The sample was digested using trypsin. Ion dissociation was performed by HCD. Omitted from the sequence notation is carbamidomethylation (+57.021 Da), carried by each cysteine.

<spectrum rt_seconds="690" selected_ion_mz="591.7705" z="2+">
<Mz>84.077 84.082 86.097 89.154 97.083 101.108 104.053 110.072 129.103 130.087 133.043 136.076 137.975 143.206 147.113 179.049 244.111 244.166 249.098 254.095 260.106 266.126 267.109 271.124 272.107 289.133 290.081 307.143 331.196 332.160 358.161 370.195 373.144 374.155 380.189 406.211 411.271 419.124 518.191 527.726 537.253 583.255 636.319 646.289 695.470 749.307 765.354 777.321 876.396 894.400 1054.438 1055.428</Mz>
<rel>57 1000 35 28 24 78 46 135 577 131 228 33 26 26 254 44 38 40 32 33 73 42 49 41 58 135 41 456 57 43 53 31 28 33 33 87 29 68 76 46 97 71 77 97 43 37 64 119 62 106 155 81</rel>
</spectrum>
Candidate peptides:
- KCEEVMVCK | firm, 99%
Mods: only the fixed ones; Theoretical neutral mass: 1181.5243 Da; Mass error: +1.8 ppm; Residues the ladder does not order: none
Peaks accounted for: K-NH3 immonium = 84.08, a1 = 101.11, M immonium = 104.05, y1-H2O = 129.10, y1-NH3 = 130.09, C(cam) immonium = 133.04, y1 = 147.11, internal-VC = 260.11, b2-H2O = 271.12, b2-NH3 = 272.11, b2 = 289.13, internal-CE = 290.08, y2 = 307.14, internal-EEV = 358.16, y3 = 406.21, internal-CEE = 419.12, internal-CEEV = 518.19, y8^2 = 527.73, y4 = 537.25, p-NH3^2 = 583.26, y5 = 636.32, b5 = 646.29, y6 = 765.35, b6 = 777.32, b7 = 876.40, y7 = 894.40, y8 = 1054.44